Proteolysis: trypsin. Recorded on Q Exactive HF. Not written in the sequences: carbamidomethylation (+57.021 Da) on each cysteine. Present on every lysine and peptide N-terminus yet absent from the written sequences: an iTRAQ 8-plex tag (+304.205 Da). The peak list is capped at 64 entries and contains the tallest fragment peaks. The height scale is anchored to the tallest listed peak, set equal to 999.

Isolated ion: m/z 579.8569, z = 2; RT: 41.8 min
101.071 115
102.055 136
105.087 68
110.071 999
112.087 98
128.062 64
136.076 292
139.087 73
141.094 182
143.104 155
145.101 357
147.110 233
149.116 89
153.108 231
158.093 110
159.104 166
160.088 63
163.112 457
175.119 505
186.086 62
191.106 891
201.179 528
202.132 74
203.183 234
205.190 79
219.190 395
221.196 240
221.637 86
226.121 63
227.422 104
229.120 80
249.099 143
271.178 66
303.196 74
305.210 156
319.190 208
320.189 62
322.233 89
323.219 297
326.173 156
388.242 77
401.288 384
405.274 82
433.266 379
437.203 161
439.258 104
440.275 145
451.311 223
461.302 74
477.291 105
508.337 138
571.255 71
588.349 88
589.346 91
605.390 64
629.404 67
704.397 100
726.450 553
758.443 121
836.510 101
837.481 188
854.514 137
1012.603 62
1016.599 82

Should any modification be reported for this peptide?
No, nothing to report.

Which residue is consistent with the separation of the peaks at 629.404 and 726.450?
The residue matching the gap of 97.046 is proline (P), residue mass 97.053.

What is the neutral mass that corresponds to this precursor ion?
Applying (m/z − 1.00728) × 2 yields 1157.699 Da.

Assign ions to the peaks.
101.071 → Q immonium
112.087 → R-NH3 immonium
158.093 → y1-NH3
175.119 → y1
271.178 → y2-NH3
401.288 → y3
405.274 → a1
433.266 → b1
629.404 → y5
726.450 → y6
758.443 → b4

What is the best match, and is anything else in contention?
QPLDLIR, probability 0.85; something unlisted, probability 0.15

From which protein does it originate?
Anoctamin (A0A8C2NI62), residues 328 to 334 (shared; other genes: 7).

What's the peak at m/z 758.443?
It is b4 at m/z 758.443: the first 4 residues (QPLD), charge 1+.

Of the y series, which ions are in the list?
y1, y3, y5 and y6.